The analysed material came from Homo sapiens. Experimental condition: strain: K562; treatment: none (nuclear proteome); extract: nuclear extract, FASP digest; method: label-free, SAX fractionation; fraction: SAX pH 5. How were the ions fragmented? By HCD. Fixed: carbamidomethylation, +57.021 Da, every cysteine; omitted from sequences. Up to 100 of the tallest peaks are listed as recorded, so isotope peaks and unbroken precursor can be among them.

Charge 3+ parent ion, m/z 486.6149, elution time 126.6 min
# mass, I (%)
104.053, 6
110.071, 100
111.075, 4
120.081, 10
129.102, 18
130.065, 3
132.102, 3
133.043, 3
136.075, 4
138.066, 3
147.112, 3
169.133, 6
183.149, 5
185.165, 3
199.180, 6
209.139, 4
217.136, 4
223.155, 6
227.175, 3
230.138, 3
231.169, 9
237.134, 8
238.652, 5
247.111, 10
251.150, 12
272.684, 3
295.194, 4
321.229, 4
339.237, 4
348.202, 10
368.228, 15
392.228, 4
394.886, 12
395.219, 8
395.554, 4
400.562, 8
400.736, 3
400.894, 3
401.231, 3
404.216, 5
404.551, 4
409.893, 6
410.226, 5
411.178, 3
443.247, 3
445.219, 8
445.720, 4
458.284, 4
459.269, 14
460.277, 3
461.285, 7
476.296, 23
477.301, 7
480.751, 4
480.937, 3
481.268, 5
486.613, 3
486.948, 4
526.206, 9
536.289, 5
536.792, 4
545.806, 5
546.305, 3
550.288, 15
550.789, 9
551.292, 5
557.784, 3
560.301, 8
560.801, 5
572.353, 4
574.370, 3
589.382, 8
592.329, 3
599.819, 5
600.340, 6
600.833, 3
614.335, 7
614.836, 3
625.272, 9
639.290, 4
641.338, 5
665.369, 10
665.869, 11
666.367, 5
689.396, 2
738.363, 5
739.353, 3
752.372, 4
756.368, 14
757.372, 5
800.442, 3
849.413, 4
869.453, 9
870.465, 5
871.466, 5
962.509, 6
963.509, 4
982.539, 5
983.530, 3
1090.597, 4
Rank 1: KPLHLLDCIHVL - confident, 99%
Molecular formula: C67H112N18O16S
Theoretical neutral mass: 1456.8224 Da
Precursor mass error: +0.3 ppm
Taxon: Homo sapiens
Precursor neutral mass: 1456.823 Da
Order not shown by the fragments: P2-L3, C8-I9
Assignments:
110.071 → H immonium
111.075 → H immonium 13C
132.102 → y1
133.043 → C(cam) immonium
199.180 → int(LL-CO)
209.139 → int(HV-CO)
223.155 → int(LH-CO)
227.175 → int(LL)
230.138 → b4-NH3^2
231.169 → y2
237.134 → int(HV)
238.652 → b4^2
251.150 → int(LH)
295.194 → b5^2
321.229 → b3-H2O
339.237 → b3
348.202 → int(PLH)
368.228 → y3
400.736 → b7-NH3^2
411.178 → int(CIH)
458.284 → b4-H2O
459.269 → b4-NH3
460.277 → b4-NH3 13C
461.285 → int(PLHL)
476.296 → b4
477.301 → b4 13C
480.751 → b8-NH3^2
480.937 → precursor-NH3^3
481.268 → precursor-NH3^3 13C
486.613 → precursor^3
486.948 → precursor^3 13C
526.206 → int(DCIH)
545.806 → b9^2
546.305 → b9^2 13C
560.301 → y9^2
560.801 → y9^2 13C
572.353 → b5-NH3
574.370 → int(PLHLL)
589.382 → b5
614.335 → b10^2
614.836 → b10^2 13C
641.338 → y5
665.369 → y11^2
665.869 → y11^2 13C
666.367 → y11^2 13C2
689.396 → int(PLHLLD)
738.363 → y6-H2O
756.368 → y6
757.372 → y6 13C
869.453 → y7
982.539 → y8
1090.597 → b9